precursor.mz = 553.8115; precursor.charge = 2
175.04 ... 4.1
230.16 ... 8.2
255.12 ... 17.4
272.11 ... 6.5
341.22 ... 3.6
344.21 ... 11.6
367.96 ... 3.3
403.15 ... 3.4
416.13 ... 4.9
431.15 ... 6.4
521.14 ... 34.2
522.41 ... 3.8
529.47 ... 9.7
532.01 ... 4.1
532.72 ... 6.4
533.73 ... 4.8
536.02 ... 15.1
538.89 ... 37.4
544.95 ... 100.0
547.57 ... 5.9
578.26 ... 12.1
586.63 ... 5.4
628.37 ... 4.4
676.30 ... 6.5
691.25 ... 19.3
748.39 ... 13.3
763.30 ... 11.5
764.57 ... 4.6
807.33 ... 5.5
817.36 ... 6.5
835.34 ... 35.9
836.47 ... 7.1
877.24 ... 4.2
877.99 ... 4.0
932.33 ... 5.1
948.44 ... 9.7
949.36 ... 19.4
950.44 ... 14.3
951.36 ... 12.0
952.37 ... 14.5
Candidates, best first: {"[TMT6plex]-NSFLGSPR": 0.99}
Formula: C46[13C]4H80N13[15N]O14
Precursor mass error: +0.1 ppm
Intensity explained: 55%
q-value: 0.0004
Neutral mass: 1105.608 Da
Residues whose order the peaks leave open: none
Explained peaks:
175.04 y1
255.12 y2-NH3
272.11 y2
341.22 y3-H2O
344.21 b1
403.15 a2
416.13 y4
431.15 b2
544.95 parent-H2O++
578.26 b3
676.30 y6
691.25 b4
748.39 b5
763.30 y7
807.33 a6
817.36 b6-H2O
835.34 b6
836.47 b6 isotope
932.33 b7

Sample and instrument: Species listed for the study: Homo sapiens and Mus musculus. Recorded for this sample: material: hippocampus; tmt channels: Ubqln2 knockout and wild type littermates mixed; method: TMT10-plex SPS-MS3, Orbitrap Fusion; fraction: 10. Digestion was done with trypsin. Fragmentation | CID. Fragment masses are of low resolution, good to about 0.5 m/z.